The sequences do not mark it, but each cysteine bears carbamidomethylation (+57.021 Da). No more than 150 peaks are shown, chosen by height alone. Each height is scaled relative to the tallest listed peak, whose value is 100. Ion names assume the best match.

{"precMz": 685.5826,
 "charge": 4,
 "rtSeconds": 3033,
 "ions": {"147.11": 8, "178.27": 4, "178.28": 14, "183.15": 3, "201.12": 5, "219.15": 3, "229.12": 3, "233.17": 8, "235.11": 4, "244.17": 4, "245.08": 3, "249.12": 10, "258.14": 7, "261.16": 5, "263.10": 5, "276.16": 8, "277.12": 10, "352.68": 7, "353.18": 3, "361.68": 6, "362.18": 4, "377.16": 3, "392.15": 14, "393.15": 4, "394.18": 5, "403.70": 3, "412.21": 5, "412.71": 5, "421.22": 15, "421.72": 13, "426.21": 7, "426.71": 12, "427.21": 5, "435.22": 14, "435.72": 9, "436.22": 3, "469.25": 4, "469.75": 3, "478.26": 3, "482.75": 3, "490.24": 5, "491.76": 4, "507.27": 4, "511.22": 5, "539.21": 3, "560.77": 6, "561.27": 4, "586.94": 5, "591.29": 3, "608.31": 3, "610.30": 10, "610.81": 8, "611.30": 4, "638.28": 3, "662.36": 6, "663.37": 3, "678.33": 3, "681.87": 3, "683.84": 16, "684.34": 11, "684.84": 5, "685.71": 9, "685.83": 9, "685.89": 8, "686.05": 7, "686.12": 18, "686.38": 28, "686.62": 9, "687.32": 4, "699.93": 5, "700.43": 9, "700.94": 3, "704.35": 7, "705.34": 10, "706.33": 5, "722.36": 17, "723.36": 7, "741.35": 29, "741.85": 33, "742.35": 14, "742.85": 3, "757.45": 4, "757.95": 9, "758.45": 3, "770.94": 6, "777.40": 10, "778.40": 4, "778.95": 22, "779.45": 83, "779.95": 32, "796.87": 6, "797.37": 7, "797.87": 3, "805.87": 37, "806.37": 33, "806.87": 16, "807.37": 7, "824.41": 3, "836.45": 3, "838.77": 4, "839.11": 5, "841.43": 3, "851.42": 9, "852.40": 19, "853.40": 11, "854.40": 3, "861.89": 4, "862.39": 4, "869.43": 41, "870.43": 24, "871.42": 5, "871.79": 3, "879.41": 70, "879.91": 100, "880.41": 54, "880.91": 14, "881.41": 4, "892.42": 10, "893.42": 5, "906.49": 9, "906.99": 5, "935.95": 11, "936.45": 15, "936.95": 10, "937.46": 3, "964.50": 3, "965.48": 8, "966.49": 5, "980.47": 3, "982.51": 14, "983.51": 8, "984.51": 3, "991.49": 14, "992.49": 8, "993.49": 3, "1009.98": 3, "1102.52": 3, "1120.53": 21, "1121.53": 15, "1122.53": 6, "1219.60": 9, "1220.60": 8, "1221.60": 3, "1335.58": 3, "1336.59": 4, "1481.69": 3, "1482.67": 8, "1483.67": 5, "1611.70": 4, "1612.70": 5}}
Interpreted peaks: 147.11 = y1 +K, 276.16 = y2 +E, 662.36 = y5 +RMV, 777.40 = y6 +D, 892.42 = y7 +D, 991.49 = y8 +V, 1120.53 = y9 +E, 560.77 = y9^2+, 1219.60 = y10 +V, 610.30 = y10^2+, 683.84 = y11^2+ +F, 1481.69 = y12 +D, 741.35 = y12^2+, 805.87 = y13^2+ +E, 879.41 = y14^2+ +F, 935.95 = y15^2+ +L, 394.18 = b3 +QQH, 507.27 = b4 +I, 608.31 = b5 +T, 722.36 = b6 +N, 361.68 = b6^2+, 869.43 = b7 +F, 435.22 = b7^2+, 982.51 = b8 +L, 491.76 = b8^2+, 687.32 = b11^2+ +FED, 258.14 = y2-H2O, 1102.52 = y9-H2O, 796.87 = y13-H2O^2+, 377.16 = b3-NH3, 490.24 = b4-NH3, 591.29 = b5-NH3, 704.35 = b6-H2O, 705.34 = b6-NH3, 352.68 = b6-H2O^2+, 851.42 = b7-H2O, 852.40 = b7-NH3, 426.21 = b7-H2O^2+, 426.71 = b7-NH3^2+, 964.50 = b8-H2O, 965.48 = b8-NH3, 482.75 = b8-H2O^2+, 678.33 = b11-H2O^2+, 841.43 = a7, 201.12 = int. VE-CO, 229.12 = int. VE, 233.17 = int. FL-CO, 235.11 = int. DF-CO, 245.08 = int. ED, 249.12 = int. FE-CO, 261.16 = int. FL, 263.10 = int. DF, 277.12 = int. FE, 392.15 = int. FED, 539.21 = int. FEDF, 353.18 = b6-H2O^2+ isotope, 362.18 = b6^2+ isotope, 393.15 = int. FED isotope, 427.21 = b7-NH3^2+ isotope, 435.72 = b7^2+ isotope, 436.22 = b7^2+ 2nd isotope, 561.27 = y9^2+ isotope, 610.81 = y10^2+ isotope, 611.30 = y10^2+ 2nd isotope, 663.37 = y5 isotope, 684.34 = y11^2+ isotope, 684.84 = y11^2+ 2nd isotope, 706.33 = b6-NH3 isotope, 723.36 = b6 isotope, 741.85 = y12^2+ isotope, 742.35 = y12^2+ 2nd isotope, 742.85 = y12^2+ 3rd isotope, 778.40 = y6 isotope, 797.37 = y13-H2O^2+ isotope, 797.87 = y13-H2O^2+ 2nd isotope, 806.37 = y13^2+ isotope, 806.87 = y13^2+ 2nd isotope, 807.37 = y13^2+ 3rd isotope, 853.40 = b7-NH3 isotope, 854.40 = b7-NH3 2nd isotope, 870.43 = b7 isotope, 871.42 = b7 2nd isotope, 879.91 = y14^2+ isotope, 880.41 = y14^2+ 2nd isotope, 880.91 = y14^2+ 3rd isotope, 893.42 = y7 isotope, 936.45 = y15^2+ isotope, 936.95 = y15^2+ 2nd isotope, 937.46 = y15^2+ 3rd isotope, 966.49 = b8-NH3 isotope, 983.51 = b8 isotope, 984.51 = b8 2nd isotope, 992.49 = y8 isotope, 993.49 = y8 2nd isotope, 1121.53 = y9 isotope, 1122.53 = y9 2nd isotope, 1220.60 = y10 isotope, 1221.60 = y10 2nd isotope
Candidate: QQHITNFLFEDFVEVDDRMVEK [0.99]
Molecular formula: C122H183N31O39S
Calculated mass: 2738.3010 Da
Bonds covered: 17 of 21
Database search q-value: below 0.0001
Source protein: Guanine nucleotide exchange protein SMCR8 (SMCR8, Q8TEV9)
Location: 364-385
Organism: Homo sapiens
Neutral mass: 2738.301 Da
Order not shown by the fragments: Q1-H3, R18-V20

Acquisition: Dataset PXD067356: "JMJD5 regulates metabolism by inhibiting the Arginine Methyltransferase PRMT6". Species in the dataset: Homo sapiens and Mus musculus. Conditions of this sample: genotype: JMJD5 catalytically dead mutant. The sample was digested using trypsin. The instrument in this experiment was Orbitrap Fusion Lumos; ions were fragmented by HCD.